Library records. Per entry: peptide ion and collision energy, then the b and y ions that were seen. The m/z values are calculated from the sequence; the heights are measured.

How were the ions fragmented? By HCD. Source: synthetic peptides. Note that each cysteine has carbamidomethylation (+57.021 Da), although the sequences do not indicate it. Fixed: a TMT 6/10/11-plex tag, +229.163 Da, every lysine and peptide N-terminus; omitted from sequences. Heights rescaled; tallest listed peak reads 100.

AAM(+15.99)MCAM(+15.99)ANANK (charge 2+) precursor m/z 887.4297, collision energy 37
301.207 97 b1
372.244 100 b2
376.276 79 y1
490.319 62 y2
519.280 25 b3
561.356 49 y3
650.320 13 b4
675.399 54 y4
746.436 58 y5
881.388 15 b6
893.471 7 y6
1124.539 9 y8
1255.579 9 y9

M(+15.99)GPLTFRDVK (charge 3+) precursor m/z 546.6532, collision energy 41
373.740 5 y4^2+
376.276 68 y1
377.206 5 b1
434.227 20 b2
447.274 24 y5^2+
475.344 71 y2
497.798 7 y6^2+
524.794 5 b7^2+
554.340 5 y7^2+
590.371 60 y3
602.866 23 y8^2+
631.377 100 y9^2+
644.364 15 b4
745.412 5 b5
893.541 2 y5
994.588 3 y6
1048.581 5 b7

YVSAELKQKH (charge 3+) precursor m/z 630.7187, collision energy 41
156.077 60 y1
393.234 100 b1
492.302 43 b2
499.829 7 y4^2+
513.335 32 y2
556.371 14 y5^2+
579.334 28 b3
620.893 4 y6^2+
625.381 16 b7^2+
641.393 21 y3
650.371 17 b4
656.411 5 y7^2+
689.411 12 b8^2+
699.927 13 y8^2+
749.461 10 y9^2+
779.414 40 b5
892.498 13 b6
998.651 4 y4
1398.847 2 y8

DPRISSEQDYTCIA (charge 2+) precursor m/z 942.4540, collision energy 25
345.197 100 b1
363.170 2 y3
627.281 2 y5
629.317 22 b9^2+
710.849 4 b10^2+
761.373 7 b11^2+
841.388 29 b12^2+
897.930 27 b13^2+
1014.542 2 b7
1257.627 2 b9
1420.691 1 b10
1521.738 2 b11
1539.711 38 y13

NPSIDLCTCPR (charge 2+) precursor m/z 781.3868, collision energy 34
175.119 5 y1
272.172 11 y2
344.213 100 b1
432.202 4 y3
441.266 3 b2
528.298 9 b3
533.250 4 y4
609.784 4 y10^2+
641.382 7 b4
693.281 5 y5
756.409 49 b5
806.365 67 y6
869.493 10 b6
921.392 11 y7
1029.524 5 b7
1034.476 6 y8
1121.508 5 y9
1130.571 3 b8
1218.561 51 y10
1290.602 3 b9

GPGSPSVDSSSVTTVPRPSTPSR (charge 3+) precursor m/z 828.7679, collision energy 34
175.119 35 y1
287.192 28 b1
359.204 8 y3
441.266 6 b3
449.249 10 y8^2+
498.783 5 y9^2+
528.298 49 b4
644.336 25 y6
692.881 3 y13^2+
712.383 14 b6
779.913 100 y15^2+
811.451 18 b7
837.426 14 y16^2+
886.961 6 y17^2+
897.490 6 y8
920.984 10 b17^2+
926.478 40 b8
930.477 4 y18^2+
979.003 33 y19^2+
1013.510 11 b9
1022.519 6 y20^2+
1051.030 9 y21^2+
1063.550 6 b20^2+
1099.556 28 y22^2+
1100.542 12 b10
1155.592 24 b22^2+
1187.574 8 b11

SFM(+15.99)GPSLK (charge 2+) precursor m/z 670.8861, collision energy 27
317.202 78 b1
376.276 100 y1
464.271 58 b2
489.360 19 y2
512.789 8 y7^2+
576.392 11 y3
611.306 53 b3
668.328 35 b4
673.445 62 y4
730.466 95 y5
852.412 8 b6
877.501 20 y6
965.496 19 b7
1024.570 17 y7

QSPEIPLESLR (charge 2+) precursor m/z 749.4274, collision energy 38
175.119 66 y1
288.203 8 y2
358.229 100 b1
375.235 49 y3
445.261 59 b2
504.278 6 y4
527.301 1 y9^2+
617.362 3 y5
671.356 76 b4
714.414 34 y6
784.440 65 b5
827.499 25 y7
881.493 2 b6
956.541 2 y8
994.577 5 b7
1053.594 32 y9
1123.620 8 b8
1140.626 25 y10
1210.652 3 b9

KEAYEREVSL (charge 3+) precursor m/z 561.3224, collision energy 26
132.102 21 y1
219.134 60 y2
294.218 37 b1^2+
318.202 3 y3
358.739 100 b2^2+
394.258 27 b3^2+
475.789 28 b4^2+
540.310 54 b5^2+
603.346 15 y5
732.417 10 b8^2+
775.933 8 b9^2+
895.452 7 y7
966.489 19 y8
1095.532 7 y9

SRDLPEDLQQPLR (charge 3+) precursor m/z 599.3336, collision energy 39
175.119 42 y1
193.132 2 y3^2+
237.155 7 b2^2+
288.203 2 y2
294.669 82 b3^2+
317.202 2 b1
351.211 8 b4^2+
385.256 26 y3
399.737 5 b5^2+
464.258 13 b6^2+
513.314 11 y4
521.772 100 b7^2+
548.293 3 y9^2+
578.314 19 b8^2+
588.330 8 b3
641.373 16 y5
642.343 26 b9^2+
701.414 2 b4
706.373 15 b10^2+
754.457 28 y6
811.441 4 b12^2+
869.484 10 y7
927.510 1 b6
998.527 4 y8
1042.537 5 b7
1095.579 7 y9
1155.621 2 b8
1208.663 4 y10
1283.679 1 b9